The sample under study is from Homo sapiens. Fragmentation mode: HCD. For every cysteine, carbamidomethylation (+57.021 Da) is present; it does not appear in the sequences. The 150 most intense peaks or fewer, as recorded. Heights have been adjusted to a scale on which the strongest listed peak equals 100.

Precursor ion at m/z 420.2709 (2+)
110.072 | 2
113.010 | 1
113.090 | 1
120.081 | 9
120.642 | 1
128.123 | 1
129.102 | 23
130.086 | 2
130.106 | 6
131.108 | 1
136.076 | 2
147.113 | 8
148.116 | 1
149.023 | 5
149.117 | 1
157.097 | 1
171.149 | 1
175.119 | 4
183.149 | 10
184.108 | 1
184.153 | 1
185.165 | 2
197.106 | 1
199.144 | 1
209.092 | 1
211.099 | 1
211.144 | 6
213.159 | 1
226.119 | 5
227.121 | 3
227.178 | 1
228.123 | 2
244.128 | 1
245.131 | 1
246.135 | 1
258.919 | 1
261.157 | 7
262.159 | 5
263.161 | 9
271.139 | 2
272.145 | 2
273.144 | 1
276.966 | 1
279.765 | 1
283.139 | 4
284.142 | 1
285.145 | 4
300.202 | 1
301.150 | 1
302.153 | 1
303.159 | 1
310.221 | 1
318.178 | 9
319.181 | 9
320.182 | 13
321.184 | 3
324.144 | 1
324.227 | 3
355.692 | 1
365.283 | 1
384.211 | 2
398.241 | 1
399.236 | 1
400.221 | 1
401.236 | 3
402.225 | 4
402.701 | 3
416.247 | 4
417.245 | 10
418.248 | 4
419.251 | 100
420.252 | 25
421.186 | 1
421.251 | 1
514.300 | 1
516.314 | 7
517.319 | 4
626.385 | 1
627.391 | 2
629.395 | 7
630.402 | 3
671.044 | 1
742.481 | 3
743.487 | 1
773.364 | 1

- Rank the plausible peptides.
    PLLVVGNK (95%)

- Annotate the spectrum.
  [(147.113, "y1"), (261.157, "y2"), (318.178, "y3"), (417.245, "y4"), (516.314, "y5"), (629.395, "y6"), (742.481, "y7"), (211.144, "b2"), (324.227, "b3"), (129.102, "y1-H2O"), (130.086, "y1-NH3"), (244.128, "y2-NH3"), (301.150, "y3-NH3"), (399.236, "y4-H2O"), (400.221, "y4-NH3"), (183.149, "a2"), (271.139, "internal-VGN"), (130.106, "y1-H2O isotope"), (131.108, "y1-H2O 2nd isotope"), (148.116, "y1 isotope"), (184.153, "a2 isotope"), (418.248, "y4 isotope"), (517.319, "y5 isotope"), (630.402, "y6 isotope"), (743.487, "y7 isotope")]

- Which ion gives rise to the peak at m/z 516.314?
  The identity of the m/z 516.314 peak is y5: the last 5 residues (VVGNK), charge 1+.

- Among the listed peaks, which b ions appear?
  b2 and b3.

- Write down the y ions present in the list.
  y1, y2, y3, y4, y5, y6 and y7.

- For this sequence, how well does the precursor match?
  The calculated m/z comes out at 420.2711, for an error of -0.5 ppm.